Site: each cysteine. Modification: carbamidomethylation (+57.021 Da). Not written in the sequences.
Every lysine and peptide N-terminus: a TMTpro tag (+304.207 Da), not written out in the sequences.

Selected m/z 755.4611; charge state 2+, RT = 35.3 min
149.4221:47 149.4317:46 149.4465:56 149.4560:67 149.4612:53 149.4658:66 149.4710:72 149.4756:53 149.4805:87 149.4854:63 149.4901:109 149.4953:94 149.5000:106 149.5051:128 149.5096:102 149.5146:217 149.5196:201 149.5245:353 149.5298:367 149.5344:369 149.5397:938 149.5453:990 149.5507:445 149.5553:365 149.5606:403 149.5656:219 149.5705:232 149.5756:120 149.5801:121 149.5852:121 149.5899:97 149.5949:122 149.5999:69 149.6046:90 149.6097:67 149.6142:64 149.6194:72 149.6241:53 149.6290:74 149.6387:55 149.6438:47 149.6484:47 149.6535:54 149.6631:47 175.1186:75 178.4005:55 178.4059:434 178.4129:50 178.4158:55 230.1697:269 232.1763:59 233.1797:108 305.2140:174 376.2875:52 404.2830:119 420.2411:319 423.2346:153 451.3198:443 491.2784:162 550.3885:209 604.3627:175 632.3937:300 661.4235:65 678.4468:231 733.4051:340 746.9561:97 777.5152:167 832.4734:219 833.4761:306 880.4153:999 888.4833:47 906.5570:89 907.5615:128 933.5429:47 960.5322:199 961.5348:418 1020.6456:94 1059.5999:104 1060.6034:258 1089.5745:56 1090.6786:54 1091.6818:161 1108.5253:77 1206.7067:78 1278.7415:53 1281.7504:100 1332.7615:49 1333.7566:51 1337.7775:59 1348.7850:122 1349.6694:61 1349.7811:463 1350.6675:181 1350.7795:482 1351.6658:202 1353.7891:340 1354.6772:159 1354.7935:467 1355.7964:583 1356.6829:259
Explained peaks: {"451.3198": "y1 +K", "550.3885": "y2 +V", "678.4468": "y3 +Q", "777.5152": "y4 +V", "906.5570": "y5 +E", "1090.6786": "y7 +AL", "420.2411": "b1 +D", "491.2784": "b2 +A", "604.3627": "b3 +L", "733.4051": "b4 +E", "832.4734": "b5 +V", "960.5322": "b6 +Q", "1059.5999": "b7 +V", "661.4235": "y3-NH3", "305.2140": "whole tag"}
Peptide matches:
1) DALEVQVK [0.99]
Mods: only the fixed ones; Mass error: +1.1 ppm; Matched intensity: 16%; Order not shown by the fragments: none

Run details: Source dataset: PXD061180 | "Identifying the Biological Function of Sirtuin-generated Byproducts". The sample material stems from Homo sapiens. Proteins were proteolysed with trypsin. Mass spectrometer: Orbitrap Fusion Lumos. Fragmentation method: HCD.